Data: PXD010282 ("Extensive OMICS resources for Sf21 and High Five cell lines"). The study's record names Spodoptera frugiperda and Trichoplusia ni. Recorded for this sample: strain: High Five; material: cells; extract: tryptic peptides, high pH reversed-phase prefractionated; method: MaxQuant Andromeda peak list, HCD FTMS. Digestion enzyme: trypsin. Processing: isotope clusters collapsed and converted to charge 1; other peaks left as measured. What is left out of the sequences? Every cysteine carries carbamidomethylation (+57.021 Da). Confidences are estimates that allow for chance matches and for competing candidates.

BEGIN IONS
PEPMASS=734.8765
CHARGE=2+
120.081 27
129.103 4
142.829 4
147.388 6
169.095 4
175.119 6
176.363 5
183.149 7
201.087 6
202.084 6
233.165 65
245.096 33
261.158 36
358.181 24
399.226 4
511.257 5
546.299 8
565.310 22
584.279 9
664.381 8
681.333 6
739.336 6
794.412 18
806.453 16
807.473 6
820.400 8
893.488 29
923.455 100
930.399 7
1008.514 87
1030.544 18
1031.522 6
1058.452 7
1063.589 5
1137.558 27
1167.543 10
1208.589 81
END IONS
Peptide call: FLAEN[Deamidated]SAAVYINR
How sure: firm
Other candidates: nothing close
Modified residues: deamidation on N5
Molecular formula: C66H101N17O21
Theoretical neutral mass: 1467.7358 Da
Precursor mass error: +1.8 ppm
Backbone bonds with an ion: 8 of 12
Precursor neutral mass: 1467.738 Da
Peak identities: 120.081 [imm(F)], 175.119 [y1], 201.087 [int AE], 233.165 [a2], 261.158 [b2], 565.310 [y4], 664.381 [y5], 806.453 [y7], 893.488 [y8], 1008.514 [y9], 1137.558 [y10], 1208.589 [y11]